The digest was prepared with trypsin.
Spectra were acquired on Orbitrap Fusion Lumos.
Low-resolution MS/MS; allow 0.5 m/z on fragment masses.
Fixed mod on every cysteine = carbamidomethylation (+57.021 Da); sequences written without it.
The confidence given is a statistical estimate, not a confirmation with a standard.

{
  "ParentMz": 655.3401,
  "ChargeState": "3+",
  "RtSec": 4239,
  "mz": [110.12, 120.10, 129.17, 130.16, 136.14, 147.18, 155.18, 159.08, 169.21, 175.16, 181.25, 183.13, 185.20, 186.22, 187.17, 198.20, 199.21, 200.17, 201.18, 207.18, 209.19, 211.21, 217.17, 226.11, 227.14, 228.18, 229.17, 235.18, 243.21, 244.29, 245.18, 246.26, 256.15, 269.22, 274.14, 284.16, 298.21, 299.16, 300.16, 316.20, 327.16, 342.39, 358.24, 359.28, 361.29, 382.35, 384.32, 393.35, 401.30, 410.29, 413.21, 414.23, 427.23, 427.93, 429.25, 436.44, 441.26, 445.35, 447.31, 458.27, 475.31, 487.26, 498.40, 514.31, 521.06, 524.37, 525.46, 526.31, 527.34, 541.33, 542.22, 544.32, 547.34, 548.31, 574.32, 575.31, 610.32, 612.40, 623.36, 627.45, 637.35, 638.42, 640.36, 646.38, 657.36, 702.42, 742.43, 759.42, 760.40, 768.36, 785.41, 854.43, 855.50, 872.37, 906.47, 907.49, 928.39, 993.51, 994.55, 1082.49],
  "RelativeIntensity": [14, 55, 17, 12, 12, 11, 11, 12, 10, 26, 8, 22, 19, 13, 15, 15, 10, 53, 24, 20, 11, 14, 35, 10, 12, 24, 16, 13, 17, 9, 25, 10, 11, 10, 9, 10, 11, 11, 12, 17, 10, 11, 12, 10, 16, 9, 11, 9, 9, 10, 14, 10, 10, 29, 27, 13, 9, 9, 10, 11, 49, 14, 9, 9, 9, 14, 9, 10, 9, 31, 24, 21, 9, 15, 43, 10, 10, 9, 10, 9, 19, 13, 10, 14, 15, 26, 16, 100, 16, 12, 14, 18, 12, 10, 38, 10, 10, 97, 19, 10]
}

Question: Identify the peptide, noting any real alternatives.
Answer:
- MLNQGLQSVSFGQVNSVR: 99%

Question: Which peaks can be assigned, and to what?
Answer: F immonium 120.10, y(1) 175.16, a(2) 217.17, b(2)-H2O 227.14, b(2) 245.18, y(2) 274.14, y(3) 361.29, y(4)-NH3 458.27, y(4) 475.31, b(4) 487.26, b(5)-H2O 526.31, b(5) 544.32, y(5) 574.32, y(5) 13C 575.31, b(6)-NH3 640.36, b(6) 657.36, y(6) 702.42, y(7)-NH3 742.43, y(7) 759.42, y(7) 13C 760.40, b(7)-NH3 768.36, b(7) 785.41, b(8)-H2O 854.43, b(8)-H2O 13C 855.50, b(8) 872.37, y(8) 906.47, y(8) 13C 907.49, y(9) 993.51, y(9) 13C 994.55

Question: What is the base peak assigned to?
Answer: What appears at m/z 759.42 is y(7), namely the last 7 residues (GQVNSVR), charge 1+.

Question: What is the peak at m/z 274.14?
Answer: Ion: y(2). m/z: 274.14. Corresponds to the last 2 residues (VR), charge 1+.

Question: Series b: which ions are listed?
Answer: b2, b4, b5, b6, b7 and b8.

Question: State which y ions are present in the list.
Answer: y1, y2, y3, y4, y5, y6, y7, y8 and y9.